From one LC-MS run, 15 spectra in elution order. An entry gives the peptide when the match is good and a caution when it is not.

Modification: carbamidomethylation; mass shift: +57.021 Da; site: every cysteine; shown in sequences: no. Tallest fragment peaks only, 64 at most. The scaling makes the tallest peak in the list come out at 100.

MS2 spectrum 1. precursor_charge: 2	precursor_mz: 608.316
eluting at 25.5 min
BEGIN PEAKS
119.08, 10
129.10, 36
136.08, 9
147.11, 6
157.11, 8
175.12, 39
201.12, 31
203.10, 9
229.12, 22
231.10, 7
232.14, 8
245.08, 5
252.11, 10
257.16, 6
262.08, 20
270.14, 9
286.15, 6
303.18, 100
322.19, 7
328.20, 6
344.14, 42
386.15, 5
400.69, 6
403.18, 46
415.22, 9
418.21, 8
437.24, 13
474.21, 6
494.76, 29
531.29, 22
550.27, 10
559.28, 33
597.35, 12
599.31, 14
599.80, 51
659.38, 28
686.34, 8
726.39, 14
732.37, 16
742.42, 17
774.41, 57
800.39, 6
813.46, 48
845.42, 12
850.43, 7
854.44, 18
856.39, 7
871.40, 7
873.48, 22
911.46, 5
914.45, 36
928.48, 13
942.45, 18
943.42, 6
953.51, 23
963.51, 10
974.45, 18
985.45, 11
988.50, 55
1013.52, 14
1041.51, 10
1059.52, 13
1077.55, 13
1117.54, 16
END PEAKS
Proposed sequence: RMDAPASAAAVR [almost certain]
Fragment assignments: 157.11 is y1-H2O+; 175.12 is y1+; 257.16 is y2-NH3+; 328.20 is y3-NH3+; 386.15 is b3-NH3+; 400.69 is b8++; 403.18 is b3+; 474.21 is b4+; 599.31 is precursor-H2O++; 599.80 is precursor-NH3++; 742.42 is y8+; 813.46 is y9+; 871.40 is b9+; 911.46 is y10-NH3+; 928.48 is y10+; 942.45 is b10+; 1013.52 is a11+; 1041.51 is b11+; 1059.52 is y11+
Likely also present: VEDVDKLDQR (2+, m/z 608.81): 229.12 is b2+; 303.18 is y2+; 344.14 is b3+; 418.21 is y3+; 531.29 is y4+; 659.38 is y5+; 686.34 is b6+; 774.41 is y6+; 873.48 is y7+; 914.45 is b8+; 988.50 is y8+; 1117.54 is y9+

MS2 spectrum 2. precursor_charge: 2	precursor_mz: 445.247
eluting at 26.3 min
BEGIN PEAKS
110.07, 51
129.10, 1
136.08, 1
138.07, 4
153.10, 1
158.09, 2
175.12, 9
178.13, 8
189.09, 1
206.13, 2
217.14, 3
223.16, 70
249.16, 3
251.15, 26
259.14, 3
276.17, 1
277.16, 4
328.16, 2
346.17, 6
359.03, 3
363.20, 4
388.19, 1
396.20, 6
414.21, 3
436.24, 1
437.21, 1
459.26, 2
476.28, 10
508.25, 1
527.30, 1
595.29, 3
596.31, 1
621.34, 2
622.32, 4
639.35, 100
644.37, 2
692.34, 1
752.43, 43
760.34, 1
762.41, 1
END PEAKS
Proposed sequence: HIYLSTR [almost certain]
Fragment assignments: 110.07 is Imm-H; 136.08 is Imm-Y; 158.09 is y1-NH3+; 175.12 is y1+; 189.09 is internal-ST; 223.16 is a2+; 249.16 is internal-IY-CO; 251.15 is b2+; 259.14 is y2-NH3+; 276.17 is y2+; 277.16 is internal-IY; 346.17 is y3-NH3+; 363.20 is y3+; 396.20 is b3-H2O+; 414.21 is b3+; 436.24 is precursor-H2O++; 459.26 is y4-NH3+; 476.28 is y4+; 527.30 is b4+; 621.34 is y5-H2O+; 622.32 is y5-NH3+; 639.35 is y5+; 752.43 is y6+

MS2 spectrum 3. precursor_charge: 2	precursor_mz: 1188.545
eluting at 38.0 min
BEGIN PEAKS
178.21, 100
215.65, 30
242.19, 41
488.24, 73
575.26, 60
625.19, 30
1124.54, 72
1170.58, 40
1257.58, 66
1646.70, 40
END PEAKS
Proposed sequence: LKETCVSGEDPTQGADLSPDEK [about even]
Fragment assignments: 242.19 is b2+; 488.24 is y4+; 575.26 is y5+; 1257.58 is y12+

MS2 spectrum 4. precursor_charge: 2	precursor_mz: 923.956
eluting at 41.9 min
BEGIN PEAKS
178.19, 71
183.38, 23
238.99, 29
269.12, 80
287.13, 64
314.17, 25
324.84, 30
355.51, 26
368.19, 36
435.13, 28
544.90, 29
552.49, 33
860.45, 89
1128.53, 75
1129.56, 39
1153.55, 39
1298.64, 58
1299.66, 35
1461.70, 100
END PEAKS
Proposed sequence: ANTVYGLGFSSEHHLSK [highly likely]
Fragment assignments: 269.12 is b3-H2O+; 287.13 is b3+; 368.19 is b4-H2O+; 1128.53 is y10+; 1298.64 is y12+; 1461.70 is y13+

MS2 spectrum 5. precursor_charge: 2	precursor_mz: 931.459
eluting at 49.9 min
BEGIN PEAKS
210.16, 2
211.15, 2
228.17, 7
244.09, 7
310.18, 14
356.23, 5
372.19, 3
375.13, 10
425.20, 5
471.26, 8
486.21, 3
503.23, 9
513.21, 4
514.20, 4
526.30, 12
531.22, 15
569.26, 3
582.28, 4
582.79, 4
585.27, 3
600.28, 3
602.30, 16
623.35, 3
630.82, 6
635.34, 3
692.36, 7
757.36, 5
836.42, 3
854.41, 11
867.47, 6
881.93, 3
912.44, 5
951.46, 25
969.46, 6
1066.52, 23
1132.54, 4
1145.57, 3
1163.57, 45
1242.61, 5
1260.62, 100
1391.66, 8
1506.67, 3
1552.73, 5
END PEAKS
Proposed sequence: VKQDMPPPGGYGPIDYK [almost certain]
Fragment assignments: 210.16 is b2-H2O+; 211.15 is b2-NH3+; 228.17 is b2+; 244.09 is internal-QD; 310.18 is y2+; 356.23 is b3+; 372.19 is internal-KQD; 375.13 is internal-QDM; 425.20 is y3+; 471.26 is b4+; 503.23 is internal-KQDM; 582.28 is y11++; 585.27 is b5-NH3+; 602.30 is b5+; 630.82 is y12++; 635.34 is y5+; 692.36 is y6+; 881.93 is y16++; 912.44 is y8+; 951.46 is y9-H2O+; 969.46 is y9+; 1066.52 is y10+; 1145.57 is y11-H2O+; 1163.57 is y11+; 1242.61 is y12-H2O+; 1260.62 is y12+; 1391.66 is y13+; 1506.67 is y14+; 1552.73 is b15+

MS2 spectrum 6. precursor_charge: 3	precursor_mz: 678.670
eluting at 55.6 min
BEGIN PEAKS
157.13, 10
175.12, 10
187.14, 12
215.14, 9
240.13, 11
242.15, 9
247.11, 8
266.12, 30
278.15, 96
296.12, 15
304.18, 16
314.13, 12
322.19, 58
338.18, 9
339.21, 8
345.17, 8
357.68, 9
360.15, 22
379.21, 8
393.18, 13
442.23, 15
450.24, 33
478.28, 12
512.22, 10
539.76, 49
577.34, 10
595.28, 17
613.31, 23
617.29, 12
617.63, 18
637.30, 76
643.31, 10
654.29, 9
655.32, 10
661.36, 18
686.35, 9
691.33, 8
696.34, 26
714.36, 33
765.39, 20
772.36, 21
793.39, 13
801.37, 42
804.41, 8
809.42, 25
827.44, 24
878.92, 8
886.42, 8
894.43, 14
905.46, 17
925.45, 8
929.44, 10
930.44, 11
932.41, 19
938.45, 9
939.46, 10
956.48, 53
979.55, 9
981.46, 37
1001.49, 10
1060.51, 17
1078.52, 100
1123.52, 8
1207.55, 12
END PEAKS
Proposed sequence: ALHQYTLEPSEKPFDMK [almost certain]
Fragment assignments: 157.13 is a2+; 187.14 is internal-TL-CO; 215.14 is internal-TL; 266.12 is internal-HQ; 278.15 is y2+; 296.12 is internal-EPS-H2O; 304.18 is b3-H2O+; 314.13 is internal-EPS; 322.19 is b3+; 345.17 is internal-SEK; 357.68 is b6++; 360.15 is internal-PFD; 379.21 is internal-LHQ; 393.18 is y3+; 442.23 is internal-PSEK; 450.24 is b4+; 539.76 is y9++; 595.28 is y10-H2O++; 613.31 is b5+; 617.29 is y15+++; 617.63 is y15+++ 13C; 637.30 is y5+; 686.35 is internal-PSEKPF; 696.34 is b6-H2O+; 714.36 is b6+; 765.39 is y6+; 809.42 is b7-H2O+; 827.44 is b7+; 878.92 is b15++; 894.43 is y7+; 925.45 is y15++; 939.46 is b8-NH3+; 956.48 is b8+; 981.46 is y8+; 1060.51 is y9-H2O+; 1078.52 is y9+; 1207.55 is y10+

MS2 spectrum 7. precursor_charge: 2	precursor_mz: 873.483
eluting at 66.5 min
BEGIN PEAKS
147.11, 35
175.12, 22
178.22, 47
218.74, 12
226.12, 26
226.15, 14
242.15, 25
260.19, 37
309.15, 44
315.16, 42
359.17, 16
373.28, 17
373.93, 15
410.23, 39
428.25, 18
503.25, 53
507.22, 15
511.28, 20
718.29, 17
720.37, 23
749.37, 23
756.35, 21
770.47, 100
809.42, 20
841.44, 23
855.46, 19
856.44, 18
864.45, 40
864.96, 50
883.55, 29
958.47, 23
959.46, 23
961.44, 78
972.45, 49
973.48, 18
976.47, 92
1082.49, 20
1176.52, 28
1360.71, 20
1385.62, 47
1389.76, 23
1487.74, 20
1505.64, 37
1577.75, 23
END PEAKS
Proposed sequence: KPMTNYQIPQTALLK [almost certain]
Fragment assignments: 147.11 is y1+; 226.15 is b2+; 260.19 is y2+; 373.28 is y3+; 507.22 is internal-TNYQ; 511.28 is internal-PQTAL; 770.47 is y7+; 809.42 is y14++; 864.96 is precursor-NH3++; 883.55 is y8+; 958.47 is b8-H2O+; 959.46 is b8-NH3+; 976.47 is b8+; 1389.76 is y12+

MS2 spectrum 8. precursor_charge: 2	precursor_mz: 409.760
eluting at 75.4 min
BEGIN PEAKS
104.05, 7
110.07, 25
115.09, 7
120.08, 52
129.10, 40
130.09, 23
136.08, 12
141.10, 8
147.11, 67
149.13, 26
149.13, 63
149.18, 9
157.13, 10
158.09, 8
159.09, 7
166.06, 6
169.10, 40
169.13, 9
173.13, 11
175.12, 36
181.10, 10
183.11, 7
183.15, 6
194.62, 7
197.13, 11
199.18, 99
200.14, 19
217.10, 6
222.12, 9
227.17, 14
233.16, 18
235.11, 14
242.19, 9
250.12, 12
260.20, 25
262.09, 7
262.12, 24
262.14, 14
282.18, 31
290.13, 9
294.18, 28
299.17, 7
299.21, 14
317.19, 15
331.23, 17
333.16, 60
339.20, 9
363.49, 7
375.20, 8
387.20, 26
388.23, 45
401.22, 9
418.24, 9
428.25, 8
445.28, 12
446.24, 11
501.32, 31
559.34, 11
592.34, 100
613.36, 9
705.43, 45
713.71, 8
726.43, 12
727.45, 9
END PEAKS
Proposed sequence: LLFNALK [almost certain]
Fragment assignments: 120.08 is Imm-F; 129.10 is y1-H2O+; 130.09 is y1-NH3+; 147.11 is y1+; 199.18 is a2+; 227.17 is b2+; 242.19 is y2-H2O+; 260.20 is y2+; 299.17 is internal-NAL; 331.23 is y3+; 333.16 is internal-FNA; 375.20 is internal-LFN; 428.25 is y4-NH3+; 445.28 is y4+; 446.24 is internal-LFNA; 592.34 is y5+; 705.43 is y6+

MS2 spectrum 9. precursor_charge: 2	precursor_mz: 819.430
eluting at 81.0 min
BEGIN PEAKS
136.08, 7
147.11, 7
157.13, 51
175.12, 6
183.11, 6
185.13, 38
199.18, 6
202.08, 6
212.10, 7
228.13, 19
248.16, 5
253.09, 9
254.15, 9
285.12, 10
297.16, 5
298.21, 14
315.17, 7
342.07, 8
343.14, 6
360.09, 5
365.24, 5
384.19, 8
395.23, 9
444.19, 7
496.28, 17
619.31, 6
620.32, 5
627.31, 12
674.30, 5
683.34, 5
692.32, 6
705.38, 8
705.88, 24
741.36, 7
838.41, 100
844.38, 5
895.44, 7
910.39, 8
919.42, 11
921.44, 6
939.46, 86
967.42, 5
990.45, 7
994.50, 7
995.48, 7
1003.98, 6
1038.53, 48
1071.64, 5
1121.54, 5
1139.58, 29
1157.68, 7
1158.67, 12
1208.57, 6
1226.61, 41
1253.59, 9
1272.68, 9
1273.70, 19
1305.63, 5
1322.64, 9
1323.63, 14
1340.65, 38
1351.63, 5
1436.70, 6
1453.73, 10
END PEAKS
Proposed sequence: AIINSTVTPNMTFTK [almost certain]
Fragment assignments: 147.11 is y1+; 157.13 is a2+; 185.13 is b2+; 202.08 is internal-NS; 212.10 is internal-PN; 228.13 is internal-IN; 248.16 is y2+; 297.16 is internal-INS-H2O; 298.21 is b3+; 315.17 is internal-INS; 343.14 is internal-PNM; 395.23 is y3+; 444.19 is internal-TPNM; 496.28 is y4+; 627.31 is y5+; 741.36 is y6+; 838.41 is y7+; 921.44 is y8-H2O+; 939.46 is y8+; 1038.53 is y9+; 1139.58 is y10+; 1226.61 is y11+; 1322.64 is y12-H2O+; 1323.63 is y12-NH3+; 1340.65 is y12+; 1436.70 is y13-NH3+; 1453.73 is y13+

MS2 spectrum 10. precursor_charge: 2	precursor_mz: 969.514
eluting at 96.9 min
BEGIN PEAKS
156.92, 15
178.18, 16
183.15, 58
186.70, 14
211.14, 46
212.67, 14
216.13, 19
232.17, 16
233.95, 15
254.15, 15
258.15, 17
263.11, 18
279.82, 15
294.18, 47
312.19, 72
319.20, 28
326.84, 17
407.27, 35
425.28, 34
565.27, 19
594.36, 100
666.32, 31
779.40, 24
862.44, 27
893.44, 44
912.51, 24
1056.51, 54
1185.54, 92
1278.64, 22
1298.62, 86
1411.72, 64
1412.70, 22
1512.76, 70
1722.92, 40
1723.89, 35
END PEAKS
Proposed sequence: SKPLTLLEYNLTMDTAK [almost certain]
Fragment assignments: 183.15 is internal-PL-CO; 211.14 is internal-PL; 216.13 is b2+; 294.18 is internal-PLT-H2O; 312.19 is internal-PLT; 319.20 is y3+; 425.28 is internal-PLTL; 565.27 is y5+; 666.32 is y6+; 779.40 is y7+; 893.44 is y8+; 1056.51 is y9+; 1185.54 is y10+; 1298.62 is y11+; 1411.72 is y12+; 1512.76 is y13+; 1722.92 is y15+

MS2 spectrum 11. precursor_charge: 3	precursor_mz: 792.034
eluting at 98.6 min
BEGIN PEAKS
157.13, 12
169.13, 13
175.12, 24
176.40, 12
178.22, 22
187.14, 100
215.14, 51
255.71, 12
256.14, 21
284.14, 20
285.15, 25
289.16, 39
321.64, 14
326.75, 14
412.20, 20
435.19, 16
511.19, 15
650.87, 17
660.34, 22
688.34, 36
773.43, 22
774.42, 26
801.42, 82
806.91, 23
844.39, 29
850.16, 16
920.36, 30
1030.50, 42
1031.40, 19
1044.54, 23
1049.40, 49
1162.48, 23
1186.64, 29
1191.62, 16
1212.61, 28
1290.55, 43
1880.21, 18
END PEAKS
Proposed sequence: YRDPGVLPWGALEEEEEDGGR [highly likely]
Fragment assignments: 175.12 is y1+; 289.16 is y3+; 412.20 is internal-PWGA; 435.19 is b3+; 660.34 is a6+; 688.34 is b6+; 773.43 is a7+; 801.42 is b7+; 920.36 is y8+; 1031.40 is y9-H2O+; 1049.40 is y9+; 1162.48 is y10+; 1212.61 is b11+; 1290.55 is y12+

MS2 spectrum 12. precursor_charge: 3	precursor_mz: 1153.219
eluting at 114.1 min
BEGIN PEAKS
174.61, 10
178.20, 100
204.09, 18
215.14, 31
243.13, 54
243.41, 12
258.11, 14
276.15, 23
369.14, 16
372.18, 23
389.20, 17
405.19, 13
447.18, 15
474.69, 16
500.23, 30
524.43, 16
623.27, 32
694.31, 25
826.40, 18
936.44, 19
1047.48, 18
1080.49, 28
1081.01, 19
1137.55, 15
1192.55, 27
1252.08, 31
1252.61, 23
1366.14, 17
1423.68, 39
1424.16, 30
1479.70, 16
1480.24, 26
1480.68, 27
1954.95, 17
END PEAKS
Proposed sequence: LEEQLNDLTELHQNEMTNLKQELASMEEK [highly likely]
Fragment assignments: 215.14 is a2+; 243.13 is b2+; 258.11 is internal-EQ; 276.15 is y2+; 372.18 is b3+; 405.19 is y3+; 500.23 is b4+; 623.27 is y5+; 694.31 is y6+; 826.40 is y14++; 936.44 is y8+; 1047.48 is y9-NH3+; 1080.49 is y18++; 1192.55 is y20-H2O++; 1252.08 is y21++; 1252.61 is b21-H2O++; 1366.14 is y23++; 1479.70 is y25++

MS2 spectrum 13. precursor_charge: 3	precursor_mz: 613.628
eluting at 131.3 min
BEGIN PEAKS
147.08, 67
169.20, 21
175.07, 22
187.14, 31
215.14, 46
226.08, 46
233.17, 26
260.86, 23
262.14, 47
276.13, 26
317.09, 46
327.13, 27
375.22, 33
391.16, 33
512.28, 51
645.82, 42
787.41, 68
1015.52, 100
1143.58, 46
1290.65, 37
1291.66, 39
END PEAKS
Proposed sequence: SSCTLFQDIFQHLDK [almost certain]
Fragment assignments: 147.08 is a2+; 175.07 is b2+; 187.14 is internal-TL-CO; 215.14 is internal-TL; 262.14 is y2+; 276.13 is internal-FQ; 317.09 is b3-H2O+; 375.22 is y3+; 512.28 is y4+; 645.82 is y10++; 787.41 is y6+; 1015.52 is y8+; 1143.58 is y9+; 1290.65 is y10+; 1291.66 is y10+ 13C

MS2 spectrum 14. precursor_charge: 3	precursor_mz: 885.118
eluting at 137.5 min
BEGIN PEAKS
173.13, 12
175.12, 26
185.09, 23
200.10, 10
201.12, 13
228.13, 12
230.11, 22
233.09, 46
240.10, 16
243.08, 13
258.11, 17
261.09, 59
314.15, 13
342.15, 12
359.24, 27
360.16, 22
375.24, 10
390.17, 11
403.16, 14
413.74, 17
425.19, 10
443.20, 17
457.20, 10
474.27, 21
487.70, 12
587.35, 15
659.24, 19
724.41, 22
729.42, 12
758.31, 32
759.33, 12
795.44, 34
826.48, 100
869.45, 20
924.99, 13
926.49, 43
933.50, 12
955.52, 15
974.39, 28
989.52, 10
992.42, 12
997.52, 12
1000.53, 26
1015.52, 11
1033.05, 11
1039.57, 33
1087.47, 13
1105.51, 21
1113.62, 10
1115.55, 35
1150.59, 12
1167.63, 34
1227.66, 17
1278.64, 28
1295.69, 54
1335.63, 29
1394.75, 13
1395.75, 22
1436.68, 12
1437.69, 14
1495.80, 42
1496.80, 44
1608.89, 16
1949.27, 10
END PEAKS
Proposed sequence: EMVTQAQQEITVQQLMAHLDAIR [almost certain]
Fragment assignments: 173.13 is internal-VT-CO; 175.12 is y1+; 200.10 is internal-QA; 201.12 is internal-VT; 228.13 is internal-VQ; 230.11 is internal-TQ; 233.09 is a2+; 240.10 is internal-QE-H2O; 243.08 is b2-H2O+; 258.11 is internal-QE; 261.09 is b2+; 342.15 is b3-H2O+; 359.24 is y3+; 360.16 is b3+; 443.20 is b4-H2O+; 457.20 is internal-AQQE; 474.27 is y4+; 587.35 is y5+; 724.41 is y6+; 795.44 is y7+; 924.99 is y16-NH3++; 926.49 is y8+; 933.50 is y16++; 997.52 is y17++; 1033.05 is y18++; 1039.57 is y9+; 1167.63 is y10+; 1278.64 is y11-NH3+; 1295.69 is y11+; 1394.75 is y12+; 1395.75 is y12+ 13C; 1495.80 is y13+; 1496.80 is y13+ 13C; 1608.89 is y14+
Likely also present: HGGEDYVFSLLTGYCEPPTGVSLR (3+, m/z 885.42): 375.24 is y3+; 659.24 is b6+; 729.42 is y7+; 758.31 is b7+; 826.48 is y8+; 955.52 is y9+; 1115.55 is y10+; 1335.63 is y12+; 1436.68 is y13+

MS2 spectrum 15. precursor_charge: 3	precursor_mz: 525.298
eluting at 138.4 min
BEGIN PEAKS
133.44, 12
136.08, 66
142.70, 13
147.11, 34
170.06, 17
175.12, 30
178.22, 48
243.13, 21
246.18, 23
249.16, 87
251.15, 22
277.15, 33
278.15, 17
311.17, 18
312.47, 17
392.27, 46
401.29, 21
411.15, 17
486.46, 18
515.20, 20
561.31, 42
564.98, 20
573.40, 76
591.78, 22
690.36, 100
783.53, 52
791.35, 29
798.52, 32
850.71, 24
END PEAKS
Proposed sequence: IYIGDDNPLTLIVK [highly likely]
Fragment assignments: 136.08 is Imm-Y; 147.11 is y1+; 246.18 is y2+; 249.16 is a2+; 277.15 is b2+; 392.27 is y7++; 573.40 is y5+; 783.53 is y7+; 791.35 is b7+

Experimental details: The origin of the sample is Homo sapiens. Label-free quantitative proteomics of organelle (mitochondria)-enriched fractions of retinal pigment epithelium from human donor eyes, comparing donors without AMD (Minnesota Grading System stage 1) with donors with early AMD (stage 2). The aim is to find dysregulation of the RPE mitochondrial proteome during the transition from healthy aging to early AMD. Conditions of this sample: material: retinal pigment epithelium, organelle-enriched fraction; clinical group: early AMD (Minnesota Grading System stage 2). Enzyme: trypsin. The instrument in this experiment was Orbitrap Fusion Lumos.